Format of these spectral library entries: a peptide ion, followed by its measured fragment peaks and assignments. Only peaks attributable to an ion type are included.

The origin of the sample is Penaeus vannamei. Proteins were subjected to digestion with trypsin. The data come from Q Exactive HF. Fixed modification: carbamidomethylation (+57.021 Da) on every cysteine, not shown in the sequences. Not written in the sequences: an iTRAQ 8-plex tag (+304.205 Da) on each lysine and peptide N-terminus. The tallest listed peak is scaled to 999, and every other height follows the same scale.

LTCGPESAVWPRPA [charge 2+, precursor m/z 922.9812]
159.092 249 imm(W)
187.108 953 y2
254.160 80 internal PR
390.296 195 a1
418.291 999 b1
423.236 110 y4-NH3
440.262 394 y4
501.328 103 b2-H2O
519.339 172 b2
626.342 220 y5
679.368 78 b3
725.411 72 y6
736.393 75 b4
796.453 72 y7
829.927 97 b12++
883.480 196 y8
913.978 101 parent-H2O++
1109.578 149 y10
1120.558 104 b8
1166.595 281 y11
1219.625 145 b9
1326.627 264 y12
1405.707 71 b10
1427.674 605 y13
Probability: 99%

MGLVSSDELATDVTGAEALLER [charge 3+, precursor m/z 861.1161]
102.055 115 imm(E)
155.081 50 internal AT-H2O
173.092 63 internal AT
175.119 330 y1
185.129 54 internal LA
187.108 65 internal VS
201.123 60 internal VT
203.066 42 internal SD
217.082 109 internal TD
243.134 48 internal EL
245.077 150 internal DE
270.108 113 internal ATD-H2O
272.088 61 internal SSD-H2O
288.119 71 internal ATD
290.098 85 internal SSD
304.161 140 y2
305.211 75 tag ion
316.151 77 internal TDV
332.108 94 internal SDE
417.248 208 y3
419.141 153 internal SSDE
436.251 306 b1
493.274 117 b2
530.329 143 y4
578.364 55 a3
601.369 287 y5
606.357 460 b3
705.427 708 b4
730.410 224 y6
774.446 64 b5-H2O
792.458 201 b5
801.450 194 y7
858.469 864 y8
879.496 102 b6
959.517 985 y9
994.518 315 b7
1058.587 288 y10
1095.569 50 a8
1123.560 999 b8
1173.612 247 y11
1236.645 233 b9
1274.661 288 y12
1307.684 123 b10
1327.685 66 y13-H2O
1345.699 138 y13
1523.755 66 b12
Probability: 99%

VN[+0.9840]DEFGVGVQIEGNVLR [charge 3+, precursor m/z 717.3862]
101.071 255 imm(Q)
102.055 200 imm(E)
129.102 436 internal GV-CO
157.097 391 internal GV
175.119 551 y1
285.157 175 internal GVQ
288.203 195 y2
404.278 516 b1
455.762 211 y8-H2O++
519.300 241 b2
558.336 749 y5
634.332 459 b3
687.379 829 y6
735.384 138 a4
763.375 658 b4
800.463 736 y7
910.457 292 b5
911.491 308 y8-NH3
928.522 690 y8
967.465 999 b6
1066.540 331 b7
1084.612 462 y10
1123.561 555 b8
1222.628 128 b9
Probability: 98%

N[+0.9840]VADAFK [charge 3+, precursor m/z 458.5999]
299.693 113 y2++
305.208 185 tag ion
420.235 588 b1
451.314 999 y1
519.303 430 b2
590.340 115 b3
598.384 222 y2
705.367 387 b4
776.407 154 b5
Probability: 99%